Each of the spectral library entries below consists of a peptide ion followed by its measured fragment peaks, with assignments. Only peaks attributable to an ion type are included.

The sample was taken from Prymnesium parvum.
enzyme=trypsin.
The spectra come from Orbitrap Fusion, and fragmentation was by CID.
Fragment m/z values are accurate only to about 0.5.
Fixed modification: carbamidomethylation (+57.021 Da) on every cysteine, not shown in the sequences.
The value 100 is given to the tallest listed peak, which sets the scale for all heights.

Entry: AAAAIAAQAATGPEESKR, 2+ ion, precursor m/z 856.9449
285.17 (47) [b(4)] 303.07 (20) [y(2)] 370.21 (21) [a(5)] 390.13 (24) [y(3)] 398.09 (35) [b(5)] 469.25 (18) [b(6)]
651.39 (27) [b(8)-NH3] 658.27 (29) [y(13)++] 668.48 (21) [b(8)] 739.54 (52) [b(9)] 745.31 (95) [y(6)] 792.55 (34) [b(10)-H2O]
802.23 (100) [y(7)] 810.40 (20) [b(10)] 848.01 (31) [parent-H2O++] 903.41 (89) [y(8)] 911.52 (26) [b(11)] 950.48 (18) [b(12)-H2O]
974.43 (75) [y(9)] 1045.55 (90) [y(10)] 1046.48 (25) [y(10) M+1] 1155.51 (21) [y(11)-H2O] 1173.50 (73) [y(11)] 1244.74 (86) [y(12)]
1298.60 (30) [y(13)-NH3] 1315.71 (81) [y(13)] 1410.63 (21) [b(16)]
Probability correct: 99%

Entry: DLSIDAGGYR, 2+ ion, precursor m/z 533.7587
175.16 (6) [y(1)] 201.21 (79) [a(2)] 229.17 (68) [b(2)] 298.11 (12) [b(3)-H2O] 316.18 (40) [b(3)] 338.20 (4) [y(2)]
395.20 (14) [y(3)] 401.18 (4) [a(4)] 411.25 (59) [b(4)-H2O] 429.15 (18) [b(4)] 452.25 (40) [y(4)] 523.36 (19) [y(5)]
525.25 (100) [parent-H2O++] 597.27 (5) [b(6)-H2O] 615.31 (15) [b(6)] 638.34 (59) [y(6)] 751.38 (18) [y(7)] 838.49 (42) [y(8)]
Probability correct: 99%